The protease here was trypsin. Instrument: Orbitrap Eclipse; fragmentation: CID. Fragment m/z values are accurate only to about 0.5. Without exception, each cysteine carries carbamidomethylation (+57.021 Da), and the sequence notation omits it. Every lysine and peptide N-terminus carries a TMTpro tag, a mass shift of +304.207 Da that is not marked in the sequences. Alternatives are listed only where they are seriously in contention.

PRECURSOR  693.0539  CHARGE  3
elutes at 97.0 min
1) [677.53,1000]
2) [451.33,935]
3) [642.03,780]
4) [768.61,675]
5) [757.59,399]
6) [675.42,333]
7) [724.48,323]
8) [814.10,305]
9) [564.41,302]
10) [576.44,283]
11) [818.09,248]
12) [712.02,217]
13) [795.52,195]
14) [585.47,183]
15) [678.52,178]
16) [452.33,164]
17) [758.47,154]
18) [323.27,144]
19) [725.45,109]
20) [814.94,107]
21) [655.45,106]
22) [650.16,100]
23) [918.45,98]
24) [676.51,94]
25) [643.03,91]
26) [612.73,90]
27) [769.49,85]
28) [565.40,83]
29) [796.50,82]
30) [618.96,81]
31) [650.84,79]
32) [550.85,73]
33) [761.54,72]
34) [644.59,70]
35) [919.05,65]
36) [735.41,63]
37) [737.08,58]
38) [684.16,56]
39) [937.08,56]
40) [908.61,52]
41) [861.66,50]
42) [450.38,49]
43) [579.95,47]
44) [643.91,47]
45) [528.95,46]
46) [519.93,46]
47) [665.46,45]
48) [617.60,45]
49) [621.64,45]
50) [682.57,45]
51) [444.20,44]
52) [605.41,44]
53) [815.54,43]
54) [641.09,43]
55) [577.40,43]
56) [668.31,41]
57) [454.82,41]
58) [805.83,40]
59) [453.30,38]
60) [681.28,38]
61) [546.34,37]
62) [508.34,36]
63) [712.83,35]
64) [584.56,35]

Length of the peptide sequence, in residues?
It has 13 residues.

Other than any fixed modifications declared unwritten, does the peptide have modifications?
No reportable modification.

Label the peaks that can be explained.
y1 (451.33); y2 (564.41); y3 (724.48); y4 (795.52); y5 (908.61); b8(2+) (585.47); b9(2+) (642.03); b10(2+) (677.53); b11(2+) (757.59); b12(2+) (814.10); b4-18 (675.42); b8-18(2+) (576.44); y1 13C (452.33); y2 13C (565.40); b4-18 13C (676.51); y3 13C (725.45); y4 13C (796.50)

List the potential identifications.
SAETFESLLACLK
Conf.: 99%